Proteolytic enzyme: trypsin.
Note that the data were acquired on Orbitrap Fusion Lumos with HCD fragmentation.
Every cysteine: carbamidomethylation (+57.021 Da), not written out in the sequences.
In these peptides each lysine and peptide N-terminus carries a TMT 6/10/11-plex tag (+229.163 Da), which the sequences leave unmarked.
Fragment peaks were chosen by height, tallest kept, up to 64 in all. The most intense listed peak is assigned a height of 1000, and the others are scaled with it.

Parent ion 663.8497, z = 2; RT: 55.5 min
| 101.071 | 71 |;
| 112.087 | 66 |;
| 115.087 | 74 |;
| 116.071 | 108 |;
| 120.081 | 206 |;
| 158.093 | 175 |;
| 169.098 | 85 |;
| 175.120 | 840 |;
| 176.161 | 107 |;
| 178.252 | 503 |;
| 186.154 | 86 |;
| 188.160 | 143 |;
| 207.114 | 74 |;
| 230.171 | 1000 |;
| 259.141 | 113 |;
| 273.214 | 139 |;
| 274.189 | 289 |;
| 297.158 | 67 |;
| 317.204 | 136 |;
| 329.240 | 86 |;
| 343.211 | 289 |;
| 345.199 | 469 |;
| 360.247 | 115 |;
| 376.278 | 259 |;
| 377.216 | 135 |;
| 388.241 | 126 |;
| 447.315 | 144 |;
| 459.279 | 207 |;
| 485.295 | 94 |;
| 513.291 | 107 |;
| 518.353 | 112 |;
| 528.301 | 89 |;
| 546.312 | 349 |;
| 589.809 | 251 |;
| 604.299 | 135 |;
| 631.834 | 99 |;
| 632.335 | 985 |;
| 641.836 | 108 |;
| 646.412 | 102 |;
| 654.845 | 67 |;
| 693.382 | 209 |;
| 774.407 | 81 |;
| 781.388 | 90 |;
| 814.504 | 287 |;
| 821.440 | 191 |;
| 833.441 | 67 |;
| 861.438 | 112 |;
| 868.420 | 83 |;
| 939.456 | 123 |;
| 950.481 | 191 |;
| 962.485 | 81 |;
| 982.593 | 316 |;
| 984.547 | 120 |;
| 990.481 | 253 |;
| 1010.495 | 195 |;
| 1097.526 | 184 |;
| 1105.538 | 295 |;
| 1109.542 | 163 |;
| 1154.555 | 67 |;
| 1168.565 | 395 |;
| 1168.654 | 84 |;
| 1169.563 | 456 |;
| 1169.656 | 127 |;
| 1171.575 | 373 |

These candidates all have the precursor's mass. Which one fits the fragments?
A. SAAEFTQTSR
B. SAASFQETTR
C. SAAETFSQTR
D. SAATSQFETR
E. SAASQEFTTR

Selected: B, SAASFQETTR. How many b and y ions does each candidate match? 7 for A, 13 for B, 7 for C, 7 for D and 11 for E.

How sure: confident, 99%
Peak labels: 230.171 -> intact tag, 175.120 -> y1, 546.312 -> b4, 693.382 -> b5, 459.279 -> b3, 120.081 -> imm F, 1010.495 -> y9, 950.481 -> b7, 821.440 -> b6, 158.093 -> y1-NH3, 317.204 -> b1, 377.216 -> y3, 388.241 -> b2, 939.456 -> y8, 360.247 -> a2, 259.141 -> y2-NH3, 781.388 -> y6, 528.301 -> b4-H2O, 868.420 -> y7, 101.071 -> imm Q, 654.845 -> p-H2O^2, 112.087 -> imm R-NH3